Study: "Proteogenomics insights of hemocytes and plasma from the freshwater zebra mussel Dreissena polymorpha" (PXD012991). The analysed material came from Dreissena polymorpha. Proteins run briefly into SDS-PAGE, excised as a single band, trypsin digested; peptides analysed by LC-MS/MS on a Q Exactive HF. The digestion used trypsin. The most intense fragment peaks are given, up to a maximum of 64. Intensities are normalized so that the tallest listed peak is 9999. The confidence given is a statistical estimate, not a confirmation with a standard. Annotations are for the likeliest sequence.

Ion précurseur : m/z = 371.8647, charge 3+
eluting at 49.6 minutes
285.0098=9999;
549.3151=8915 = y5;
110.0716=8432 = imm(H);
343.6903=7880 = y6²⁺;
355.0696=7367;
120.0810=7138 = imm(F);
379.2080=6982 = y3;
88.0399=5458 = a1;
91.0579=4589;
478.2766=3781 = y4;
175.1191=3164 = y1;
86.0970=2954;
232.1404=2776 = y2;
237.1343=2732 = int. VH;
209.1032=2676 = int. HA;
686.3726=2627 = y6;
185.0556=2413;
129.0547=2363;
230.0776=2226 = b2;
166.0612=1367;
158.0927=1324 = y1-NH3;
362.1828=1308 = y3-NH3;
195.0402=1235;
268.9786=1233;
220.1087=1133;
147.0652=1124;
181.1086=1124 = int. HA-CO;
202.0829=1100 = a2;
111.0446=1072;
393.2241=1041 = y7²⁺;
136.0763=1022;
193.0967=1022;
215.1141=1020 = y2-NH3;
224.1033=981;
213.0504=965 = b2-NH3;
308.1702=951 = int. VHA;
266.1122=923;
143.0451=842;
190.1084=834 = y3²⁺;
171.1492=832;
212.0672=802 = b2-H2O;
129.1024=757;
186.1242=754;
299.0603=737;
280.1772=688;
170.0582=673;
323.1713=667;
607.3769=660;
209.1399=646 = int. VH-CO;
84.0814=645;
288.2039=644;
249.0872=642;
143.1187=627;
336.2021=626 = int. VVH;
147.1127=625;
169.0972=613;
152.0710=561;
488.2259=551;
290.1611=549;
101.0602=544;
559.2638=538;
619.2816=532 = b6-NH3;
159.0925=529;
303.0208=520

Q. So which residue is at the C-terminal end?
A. R, arginine.

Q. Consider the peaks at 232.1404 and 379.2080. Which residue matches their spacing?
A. That is a gap of 147.0676, so it matches phenylalanine (F) (residue mass 147.0684).

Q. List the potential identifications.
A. DNVVHAVFGR - 0.99

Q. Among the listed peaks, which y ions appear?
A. y1, y2, y3, y4, y5, y6 and y7.

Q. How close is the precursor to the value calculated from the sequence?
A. The computed m/z is 371.8648; the error is therefore -0.4 ppm.

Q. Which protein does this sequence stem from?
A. Vitellogenin domain-containing protein (DPMN_192633, A0A9D4BFA6), residues 1489 to 1498.